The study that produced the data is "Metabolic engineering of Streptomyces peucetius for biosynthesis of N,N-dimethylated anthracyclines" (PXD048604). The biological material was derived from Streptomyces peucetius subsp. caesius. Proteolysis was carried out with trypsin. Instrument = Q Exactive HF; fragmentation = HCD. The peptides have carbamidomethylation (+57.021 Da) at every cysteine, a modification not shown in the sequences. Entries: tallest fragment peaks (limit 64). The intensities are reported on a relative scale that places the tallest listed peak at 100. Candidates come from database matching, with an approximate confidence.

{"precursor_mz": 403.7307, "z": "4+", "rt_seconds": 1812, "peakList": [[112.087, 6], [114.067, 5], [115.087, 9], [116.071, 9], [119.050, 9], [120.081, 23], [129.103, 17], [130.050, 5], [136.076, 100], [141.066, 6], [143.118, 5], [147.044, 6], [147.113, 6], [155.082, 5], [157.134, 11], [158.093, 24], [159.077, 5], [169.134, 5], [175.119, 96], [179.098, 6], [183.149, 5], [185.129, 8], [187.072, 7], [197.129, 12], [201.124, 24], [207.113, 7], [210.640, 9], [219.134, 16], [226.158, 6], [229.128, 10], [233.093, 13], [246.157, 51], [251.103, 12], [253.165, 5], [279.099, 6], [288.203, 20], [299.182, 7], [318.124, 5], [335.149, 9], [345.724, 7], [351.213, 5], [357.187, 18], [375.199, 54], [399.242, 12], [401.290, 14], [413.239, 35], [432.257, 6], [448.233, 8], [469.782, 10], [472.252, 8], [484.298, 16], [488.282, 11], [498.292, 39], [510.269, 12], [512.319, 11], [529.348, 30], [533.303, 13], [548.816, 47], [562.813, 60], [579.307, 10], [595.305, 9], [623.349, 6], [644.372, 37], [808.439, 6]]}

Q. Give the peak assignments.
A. y1 +R (175.119); y2 +A (246.157); y3 +E (375.199); y4 +I (488.282); b5^2 (299.182); b7^2 +VE (413.239); b8^2 +L (469.782); b9^2 +G (498.292); b10^2 +E (562.813); y1-NH3 (158.093); y2-NH3 (229.128); y3-H2O (357.187); y3-H2O^2 (179.098); b2-NH3 (253.165); b7-NH3 (808.439); internal GE-CO (159.077); internal GE (187.072); imm(R-NH3) (112.087)

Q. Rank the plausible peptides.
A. IRGNRVELGEIEAR - 99%

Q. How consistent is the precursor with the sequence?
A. The mass error is +5.2 ppm, as the calculated m/z is 403.7286.